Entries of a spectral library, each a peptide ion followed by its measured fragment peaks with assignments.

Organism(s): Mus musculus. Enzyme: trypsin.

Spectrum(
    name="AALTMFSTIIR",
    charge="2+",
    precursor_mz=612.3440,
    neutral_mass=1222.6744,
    mass=[103.054,104.053,110.072,115.086,117.066,120.081,129.102,136.076,143.081,147.113,156.143,157.133,173.128,175.119,185.128,185.165,197.127,199.108,199.180,201.123,205.101,211.144,215.138,227.175,229.117,233.165,235.107,256.164,261.159,303.177,329.222,339.203,340.121,357.212,363.207,374.243,376.186,376.674,385.679,386.186,400.190,408.227,417.220,420.092,443.192,462.198,477.707,478.207,486.708,489.267,532.242,535.219,544.220,568.241,579.342,589.369,591.757,600.766,615.272,633.293,665.294,666.289,674.300,687.318,730.837,736.434,737.425,752.345,753.333,759.418,760.424,770.353,777.323,804.376,804.880,858.502,859.500,867.477,885.377,954.395,968.520,972.408,978.747,1069.424,1070.420,1071.446,1081.608,1087.440,1182.495,1183.507,1200.522],
    abundance=[2,2,13,3,2,83,5,6,5,3,2,2,2,14,2,2,2,2,74,2,2,3,2,43,5,100,2,3,64,3,4,4,2,5,3,13,6,5,6,2,2,13,24,2,2,2,2,3,10,2,10,5,18,3,2,9,5,18,2,22,6,2,30,2,8,26,2,3,2,3,3,37,2,4,6,3,5,18,9,2,20,26,2,4,6,2,2,39,3,3,16],
    annotation=["","imm. M","","a2","","imm. F","","","b2","","","","","y1","","","","","","","","","","","","","","b3","","","","b4-H2O","","b4","","","","","","","","","","","","","","","","","","","","","","y5","","","","","","","","","","y6","","","","","","","","","","","","y7","","","y8","","","","","","y9","","","",""]
)
Reliability: very strong, 99%

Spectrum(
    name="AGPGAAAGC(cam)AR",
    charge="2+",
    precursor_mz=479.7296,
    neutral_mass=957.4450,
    mass=[101.071,102.055,104.053,110.071,112.076,115.051,115.086,127.050,127.086,129.066,129.102,130.086,136.075,144.077,147.113,155.081,157.096,158.092,160.078,172.071,172.107,175.119,183.113,185.091,185.164,186.086,197.127,198.124,199.107,201.123,212.103,216.098,216.134,223.154,226.118,230.145,240.133,246.154,249.098,251.149,255.144,266.077,276.154,281.161,283.103,283.139,297.154,299.170,300.128,309.155,326.181,333.119,350.144,351.166,354.176,360.173,368.193,369.179,371.694,396.133,407.710,411.193,415.699,416.716,423.202,425.723,434.726,444.212,446.203,454.731,455.224,463.220,463.737,470.714,473.320,473.884,499.246,513.271,534.245,563.248,595.281,605.279,613.338,625.308,645.353,651.313,653.323,676.320,714.371,724.328,733.341,742.381,748.345,763.344,801.422,821.375,829.414,845.399,926.467,927.453],
    abundance=[21,18,26,69,25,5,8,8,15,11,100,30,10,8,44,33,5,5,6,17,10,37,5,10,13,13,8,6,8,5,8,6,6,8,28,7,5,6,6,8,13,9,6,5,12,13,12,7,12,15,12,10,12,6,12,8,7,6,10,13,15,12,55,17,31,7,28,5,6,14,6,44,83,20,18,6,6,21,59,5,12,73,8,7,23,6,6,31,15,11,64,8,9,5,7,21,11,7,46,6],
    annotation=["a2","","","","","","","","","b2","","","","","","","","y1-NH3","","","","y1","","","","","","a3","","","internal GPG","","","","b3","","","y2","","","a4","","","","","b4","internal PGAA","","","","a5","","","","b5","","internal PGAAA","","","","","","y9++","","","","","y10++","","","","","","","","","","","y5","","","y6","","","","","","y7","","","y8","","","","","","","","",""]
)
Reliability: very strong, 99%

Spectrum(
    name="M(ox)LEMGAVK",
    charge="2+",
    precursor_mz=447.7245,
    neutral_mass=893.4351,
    mass=[101.071,102.055,104.053,110.072,112.087,115.087,117.102,119.049,120.081,129.066,129.102,130.065,130.086,136.076,141.102,143.081,143.118,147.100,147.113,150.091,155.081,158.092,159.076,159.091,169.134,173.128,175.119,181.096,183.113,183.149,185.164,187.107,191.117,197.127,200.104,200.139,201.122,211.106,211.145,213.025,215.139,219.113,226.082,228.133,230.130,233.131,242.148,243.175,245.128,246.180,249.123,251.102,251.149,258.144,260.106,260.195,261.125,272.171,273.176,275.206,298.137,317.218,318.112,326.169,331.180,333.724,336.153,349.160,361.026,365.192,371.135,374.239,379.196,388.746,389.151,389.241,390.169,406.717,415.726,416.295,438.729,439.217,441.180,444.255,485.343,505.280,512.214,514.225,529.383,534.280,557.285,575.295,583.291,585.271,616.316,634.323,647.345,666.444,747.406,757.390],
    abundance=[16,26,9,62,6,16,10,4,52,6,100,5,47,41,10,8,7,5,74,5,5,13,4,5,33,11,61,4,6,6,7,6,5,9,4,7,10,7,4,6,7,5,4,10,5,51,5,6,16,16,6,11,9,7,5,6,10,4,9,8,7,4,6,9,5,28,6,16,9,10,8,22,12,8,7,14,5,5,50,9,7,8,4,15,9,29,10,4,16,4,6,6,4,14,15,46,5,27,10,32],
    annotation=["","imm. E","imm. M","","","","","","","","y1-H2O","","y1-NH3","","","","","","y1","","","","","","","","","","","","","","","b2-CH4SO","","","","","","","","","","internal GAV","","a2","","","","y2","","","","","internal MGA","","b2","","","","","y3","internal EMG","b3-CH4SO","","","","","","","","y4","","","internal EMGA","","b3","","prec-CH4SO++","","","","","","","y5","","","","","","","","b6-CH4SO","y6-H2O","y6","","","y7",""]
)
Reliability: very strong, 99%

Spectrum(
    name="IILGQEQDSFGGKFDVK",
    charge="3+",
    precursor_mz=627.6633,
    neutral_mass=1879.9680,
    mass=[101.071,102.055,104.053,110.072,120.081,129.066,129.102,130.086,136.076,141.102,143.117,147.100,147.113,159.092,169.061,169.097,171.113,173.128,175.119,183.149,185.165,186.087,188.139,199.108,199.180,201.123,211.144,227.102,227.175,228.175,230.114,240.097,241.081,244.092,246.181,258.108,272.173,298.103,299.170,302.115,315.128,361.208,369.139,385.257,428.213,464.718,505.243,508.277,514.250,556.275,601.319,604.309,605.301,605.795,612.377,624.308,645.274,652.301,667.312,669.822,678.827,691.888,705.323,733.849,734.342,739.341,742.858,743.348,750.413,753.851,758.360,761.389,762.858,771.362,771.866,775.447,779.401,780.399,819.403,827.905,828.407,838.426,841.474,854.367,879.465,897.486,965.406,973.446,984.513,1010.511,1086.536,1099.537,1111.462,1210.571,1227.620,1228.603,1296.551,1339.641,1356.642,1409.631],
    abundance=[12,3,2,7,11,5,26,12,10,3,4,2,24,4,4,2,5,7,6,2,2,12,2,3,100,4,2,2,42,6,3,4,3,2,42,7,2,3,10,3,6,5,2,3,5,3,5,8,2,3,3,3,4,4,4,2,2,3,3,4,6,4,2,4,9,4,2,2,19,3,4,3,4,13,17,3,3,5,4,15,17,3,4,3,4,7,2,6,13,5,3,15,3,6,6,4,5,2,7,7],
    annotation=["imm. Q","imm. E","","","imm. F","","y1-H2O","y1-NH3","","","internal LG-CO","","y1","","","","internal LG","","","","","internal GQ","","","a2","","","","b2","","internal QE-CO","internal QE-H2O","","internal QD","y2","internal QE","","","internal LGQ","","internal GQE","y3","","","internal LGQE","","","y4","","","","","y11-H2O++","y11-NH3++","","","","","","y12-H2O++","y12++","","","y13-H2O++","y13-NH3++","","y13++","","y7","","","","y14-NH3++","y14++","y14++ M+1","","","","y15-NH3++","y15++","y15++ M+1","","","","b8-H2O","y8","","","b9","","","y10","","y11-NH3","","","","","y12",""]
)
Reliability: very strong, 99%

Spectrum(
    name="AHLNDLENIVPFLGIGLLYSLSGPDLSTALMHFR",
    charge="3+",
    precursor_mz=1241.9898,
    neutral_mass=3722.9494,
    mass=[105.507,126.055,133.288,136.076,138.055,144.126,168.065,171.112,175.119,186.076,192.076,204.086,209.103,228.134,245.128,274.093,284.197,320.353,322.187,338.185,341.219,346.175,358.210,366.139,387.244,415.235,454.306,459.248,500.326,507.056,528.320,542.255,551.256,585.337,590.282,644.330,664.343,670.438,672.832,682.341,698.419,703.370,716.355,717.866,738.894,746.384,767.410,774.406,793.380,802.925,843.954,852.455,859.954,875.451,907.425,962.493,992.502,1020.510,1027.488,1075.573,1101.571,1102.552,1119.578,1140.585,1287.656,1303.188,1344.672,1353.226,1363.715,1431.700,1476.762,1533.784,1544.787,1631.806,1794.884,1907.994,2078.027,3563.052],
    abundance=[3,5,4,8,20,4,10,5,8,10,6,21,17,4,9,4,5,3,20,4,5,3,8,5,4,18,4,10,6,3,6,5,10,13,6,5,8,5,7,5,7,10,7,6,5,4,11,10,11,5,6,14,4,9,16,14,4,38,4,20,5,12,100,5,26,15,40,5,6,50,11,7,10,25,15,6,4,5],
    annotation=["","","","imm. Y","","","","internal LG","y1","","","","b2","internal LN","internal PF","","internal LGI","","b3","","internal LGIG","","internal PFL","","","internal PFLG","","y3","","","internal PFLGI","","b5","internal PFLGIG","y4","y11++","b6","","y12++","b12++","","y5","y13++","","b13++","","b14++","y6","b7","","b16-NH3++","b16++","","y7","b8","y8","","b9","","y9","b10-H2O","b10-NH3","b10","","y11","y24++","y12","","b12","y13","b13","b14","y14","y15","y16","y17","",""]
)
Reliability: very strong, 99%

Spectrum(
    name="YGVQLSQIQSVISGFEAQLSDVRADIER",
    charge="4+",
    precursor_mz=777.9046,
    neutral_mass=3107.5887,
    mass=[101.071,102.055,104.053,120.081,129.066,129.102,136.076,143.118,147.113,159.091,159.113,161.074,171.112,173.128,175.071,175.119,185.165,187.107,189.068,198.087,200.139,201.124,211.144,214.155,216.098,221.092,228.134,242.150,277.118,285.156,289.115,292.129,297.155,302.170,311.171,320.161,329.183,398.242,402.197,417.245,429.743,448.218,457.240,471.260,516.283,526.261,533.304,543.782,552.784,561.304,570.319,586.318,587.308,593.320,603.305,630.325,648.335,651.342,660.335,684.360,686.861,742.376,751.381,758.382,806.477,824.914,844.426,853.429,858.478,859.469,870.521,871.471,872.456,887.940,888.424,889.479,896.944,935.031,944.483,945.478,946.469,953.487,956.494,1000.497,1003.019,1008.544,1017.532,1043.502,1046.540,1086.551,1102.554,1104.560,1110.573,1131.563,1156.595,1185.633,1188.564,1189.576,1203.636,1376.642],
    abundance=[12,6,3,27,4,15,14,4,3,7,4,3,3,7,3,14,3,3,3,9,3,7,3,3,7,5,5,8,4,3,4,3,4,5,5,3,5,3,3,16,15,8,3,4,3,3,3,16,8,11,3,4,4,4,3,4,4,6,4,3,22,4,15,5,3,19,5,53,12,4,6,3,3,4,5,13,100,4,4,7,5,73,11,3,10,5,5,7,20,14,5,7,5,3,4,5,5,7,4,3],
    annotation=["imm. Q","imm. E","","imm. F","","","imm. Y","","","","internal SV-CO","","","internal LS-CO","","y1","","internal SV","","internal SQ-H2O","internal VQ-CO","internal LS","","internal QL-CO","internal SQ","b2","internal VQ","internal QL","internal FE","internal GVQ","","internal SGF","","","internal QLS-H2O","b3","internal QLS","internal GVQL","","y3","y7++","b4","internal QLSQ","","","","a5","","","b5","","","y10++","","y5","b6-H2O","b6","y11++","","","y12++","y6-NH3","y13++","b7-H2O","","y14++","y15-H2O++","y15++","y7","","","b8-H2O","b8-NH3","y16-H2O++","y16-NH3++","b8","y16++","","y17-H2O++","","","y17++","","","y18++","","b9","y9-NH3","y19++","b10-H2O","","b10","y20++","","y10-NH3","b11-H2O","","","b11",""]
)
Reliability: very strong, 99%